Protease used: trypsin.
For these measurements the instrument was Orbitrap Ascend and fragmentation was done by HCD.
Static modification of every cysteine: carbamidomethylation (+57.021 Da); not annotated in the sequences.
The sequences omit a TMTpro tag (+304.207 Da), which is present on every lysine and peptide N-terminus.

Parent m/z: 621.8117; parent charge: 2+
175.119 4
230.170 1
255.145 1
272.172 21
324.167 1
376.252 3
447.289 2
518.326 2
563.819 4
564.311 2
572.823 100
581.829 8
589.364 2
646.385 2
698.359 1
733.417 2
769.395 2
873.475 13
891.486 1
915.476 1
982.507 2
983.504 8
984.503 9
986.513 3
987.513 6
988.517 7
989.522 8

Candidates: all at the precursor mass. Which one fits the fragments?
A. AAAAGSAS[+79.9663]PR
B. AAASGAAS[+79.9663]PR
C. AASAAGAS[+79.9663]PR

A (AAAAGSAS[+79.9663]PR).

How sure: confident, 99%
Matched peaks:
175.119 y1
272.172 y2
376.252 b1
447.289 b2
518.326 b3
589.364 b4
646.385 b5
733.417 b6
255.145 y2-NH3
698.359 y8-H3PO4
769.395 y9-H3PO4
873.475 b8-H3PO4
572.823 precursor-H3PO4(2+)